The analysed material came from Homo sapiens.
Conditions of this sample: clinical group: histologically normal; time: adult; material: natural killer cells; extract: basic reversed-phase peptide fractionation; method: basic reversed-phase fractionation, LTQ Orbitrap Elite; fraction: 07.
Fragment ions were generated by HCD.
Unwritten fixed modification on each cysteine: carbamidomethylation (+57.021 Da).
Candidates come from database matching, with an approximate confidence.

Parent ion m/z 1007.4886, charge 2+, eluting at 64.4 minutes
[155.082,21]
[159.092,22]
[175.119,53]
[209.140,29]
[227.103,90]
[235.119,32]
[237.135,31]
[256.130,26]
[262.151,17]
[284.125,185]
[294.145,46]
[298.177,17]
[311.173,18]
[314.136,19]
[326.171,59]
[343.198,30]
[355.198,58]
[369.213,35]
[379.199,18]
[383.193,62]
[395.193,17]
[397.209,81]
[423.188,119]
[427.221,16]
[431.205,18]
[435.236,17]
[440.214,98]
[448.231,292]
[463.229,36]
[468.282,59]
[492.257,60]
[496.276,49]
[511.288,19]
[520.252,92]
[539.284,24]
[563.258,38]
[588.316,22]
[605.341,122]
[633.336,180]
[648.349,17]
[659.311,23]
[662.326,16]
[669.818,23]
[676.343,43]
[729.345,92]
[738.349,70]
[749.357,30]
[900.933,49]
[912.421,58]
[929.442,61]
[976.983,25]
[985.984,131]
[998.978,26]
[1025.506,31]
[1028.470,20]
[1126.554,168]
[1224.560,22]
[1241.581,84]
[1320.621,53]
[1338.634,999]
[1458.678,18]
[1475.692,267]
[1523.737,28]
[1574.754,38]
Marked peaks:
m/z 175.119: y1 +R
m/z 262.151: y2 +S
m/z 448.231: y3 +W
m/z 563.258: y4 +D
m/z 662.326: y5 +V
m/z 749.357: y6 +S
m/z 912.421: y7 +Y
m/z 1025.506: y8 +I
m/z 1126.554: y9 +T
m/z 1241.581: y10 +D
m/z 1338.634: y11 +P
m/z 669.818: y11++
m/z 1475.692: y12 +H
m/z 738.349: y12++
m/z 1574.754: y13 +V
m/z 900.933: y15++ +PE
m/z 929.442: y16++ +G
m/z 311.173: b3 +(carb)-LGP
m/z 440.214: b4 +E
m/z 539.284: b5 +V
m/z 676.343: b6 +H
m/z 431.205: y3-NH3
m/z 1224.560: y10-NH3
m/z 1320.621: y11-H2O
m/z 1458.678: y12-NH3
m/z 729.345: y12-H2O++
m/z 511.288: a5
m/z 648.349: a6
m/z 998.978: precursor-NH3++
m/z 155.082: internal-GP
m/z 209.140: internal-VH-CO
m/z 227.103: internal-PE
m/z 235.119: internal-HP
m/z 237.135: internal-VH
m/z 284.125: internal-GPE
m/z 314.136: internal-PDT
m/z 326.171: internal-PEV
m/z 383.193: internal-GPEV
m/z 427.221: internal-PDTI
m/z 463.229: internal-PEVH
m/z 159.092: Imm-W
Peptide call: (carb)-LGPEVHPDTIYSVDWSR
ID confidence: high, 99%
Also possible: none in contention
Mods: carbamylation on the N-terminus; Calculated mass: 2012.9592 Da; Error: +1.7 ppm; Backbone bonds with an ion: 16 of 16; Observed mass: 2012.963 Da; Residues the ladder does not order: none